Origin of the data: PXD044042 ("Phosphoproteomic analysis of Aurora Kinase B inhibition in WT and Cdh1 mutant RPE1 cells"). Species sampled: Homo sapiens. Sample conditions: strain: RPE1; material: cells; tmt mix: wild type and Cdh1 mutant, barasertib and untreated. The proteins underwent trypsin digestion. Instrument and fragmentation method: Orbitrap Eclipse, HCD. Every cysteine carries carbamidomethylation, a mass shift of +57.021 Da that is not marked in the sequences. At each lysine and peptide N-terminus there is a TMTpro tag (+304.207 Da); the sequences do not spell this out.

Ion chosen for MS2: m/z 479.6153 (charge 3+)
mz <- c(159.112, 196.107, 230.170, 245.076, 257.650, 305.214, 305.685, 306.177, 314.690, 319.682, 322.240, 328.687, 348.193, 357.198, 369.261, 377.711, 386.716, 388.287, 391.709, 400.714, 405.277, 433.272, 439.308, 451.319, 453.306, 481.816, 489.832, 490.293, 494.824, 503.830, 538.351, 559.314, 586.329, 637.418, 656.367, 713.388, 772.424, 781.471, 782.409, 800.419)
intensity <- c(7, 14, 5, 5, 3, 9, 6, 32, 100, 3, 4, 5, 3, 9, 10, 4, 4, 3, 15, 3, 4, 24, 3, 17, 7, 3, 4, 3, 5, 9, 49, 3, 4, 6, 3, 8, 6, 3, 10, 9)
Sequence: QGS[Dehydrated]PGSVSK (prob. 90%)
Formula: C50[13C]14H107N13[15N]4O19
Explained intensity: 37%
Bond coverage: 8 of 8
Protein match: Insulin-like growth factor 2 mRNA-binding protein 3 (IGF2BP3, O00425)
Observed mass: 1435.824 Da
Residues whose order the peaks leave open: none
Peak annotations:
305.214  cleaved tag
405.277  a1
433.272  b1
451.319  y1
490.293  b2
538.351  y2
559.314  b3
637.418  y3
656.367  b4
713.388  b5
772.424  a6
781.471  y5
782.409  b6-H2O
800.419  b6